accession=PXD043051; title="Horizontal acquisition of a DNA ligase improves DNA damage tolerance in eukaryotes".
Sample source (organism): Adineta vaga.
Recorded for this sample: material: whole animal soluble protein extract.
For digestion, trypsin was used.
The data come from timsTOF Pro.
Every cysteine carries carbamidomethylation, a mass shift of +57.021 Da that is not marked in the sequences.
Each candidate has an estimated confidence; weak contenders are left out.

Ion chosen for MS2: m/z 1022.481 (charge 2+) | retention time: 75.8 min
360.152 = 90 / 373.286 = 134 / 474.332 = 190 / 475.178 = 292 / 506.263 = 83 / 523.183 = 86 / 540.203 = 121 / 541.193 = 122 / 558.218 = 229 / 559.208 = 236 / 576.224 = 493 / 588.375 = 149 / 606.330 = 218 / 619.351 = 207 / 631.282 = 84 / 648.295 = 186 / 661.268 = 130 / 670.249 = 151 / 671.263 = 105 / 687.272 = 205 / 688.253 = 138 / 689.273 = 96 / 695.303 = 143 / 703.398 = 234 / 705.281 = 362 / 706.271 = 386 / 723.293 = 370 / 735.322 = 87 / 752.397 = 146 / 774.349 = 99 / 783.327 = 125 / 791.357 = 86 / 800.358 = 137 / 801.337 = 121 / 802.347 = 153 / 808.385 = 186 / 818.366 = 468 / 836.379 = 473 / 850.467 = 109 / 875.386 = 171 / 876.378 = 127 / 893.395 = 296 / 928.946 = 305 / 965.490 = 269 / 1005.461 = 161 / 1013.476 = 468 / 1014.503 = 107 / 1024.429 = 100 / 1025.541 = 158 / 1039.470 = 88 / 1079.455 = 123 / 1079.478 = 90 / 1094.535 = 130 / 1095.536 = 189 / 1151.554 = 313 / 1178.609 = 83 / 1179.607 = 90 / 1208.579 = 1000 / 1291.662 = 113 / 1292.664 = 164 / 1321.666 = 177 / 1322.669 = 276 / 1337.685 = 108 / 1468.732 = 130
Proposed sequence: STNGDTFLGGEDFDNTLLK
Assignment confidence: secure, 99%
Elemental formula: C88H134N22O34 | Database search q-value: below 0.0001 | Measured neutral mass: 2042.947 Da | Residues the ladder does not order: S1-G4, L17-K19
Assignments: 360.15: b(4), 373.29: y(3), 474.33: y(4), 475.18: b(5), 558.22: b(6)-H2O, 559.21: b(6)-NH3, 576.22: b(6), 588.38: y(5), 695.30: a(7), 703.40: y(6), 705.28: b(7)-H2O, 706.27: b(7)-NH3, 723.29: b(7), 808.39: a(8), 818.37: b(8)-H2O, 836.38: b(8), 850.47: y(7), 875.39: b(9)-H2O, 876.38: b(9)-NH3, 893.40: b(9), 965.49: y(8), 1013.48: p-H2O^2, 1079.46: b(11), 1094.54: y(9), 1151.55: y(10), 1208.58: y(11), 1321.67: y(12), 1322.67: y(12) iso1, 1468.73: y(13)